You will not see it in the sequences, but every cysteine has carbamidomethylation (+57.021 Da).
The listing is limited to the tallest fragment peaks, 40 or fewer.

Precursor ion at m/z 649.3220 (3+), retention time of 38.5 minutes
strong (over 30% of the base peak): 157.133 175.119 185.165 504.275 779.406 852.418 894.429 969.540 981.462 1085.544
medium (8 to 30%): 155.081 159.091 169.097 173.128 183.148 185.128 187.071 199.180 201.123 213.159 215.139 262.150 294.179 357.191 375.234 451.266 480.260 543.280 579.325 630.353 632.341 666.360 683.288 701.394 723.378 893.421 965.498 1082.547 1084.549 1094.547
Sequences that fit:
1. HSLLGASGEISDFQEISR [good, 90%]
Formula: C83H132N24O30
Calculated mass: 1944.9541 Da
Precursor error: -5.1 ppm
Intensity explained: 56%
Precursor neutral mass: 1944.944 Da
Marked peaks:
  173.128 internal-SL-CO
  175.119 y1
  187.071 internal-GE
  201.123 internal-SL
  262.150 y2
  375.234 y3
  451.266 b4
  504.275 y4
  579.325 b6
  632.341 y5
  666.360 b7
  723.378 b8
  779.406 y6
  852.418 b9
  894.429 y7
  965.498 b10
  981.462 y8
  1094.547 y9

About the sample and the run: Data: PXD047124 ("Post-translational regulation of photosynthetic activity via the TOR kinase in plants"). Material from Nicotiana benthamiana was analysed. The sample: material: leaf; treatment: biotin labelling; time: 2 h; extract: streptavidin enrichment of biotinylated proteins. Proteins were proteolysed with trypsin. Instrument = Q Exactive; fragmentation = HCD.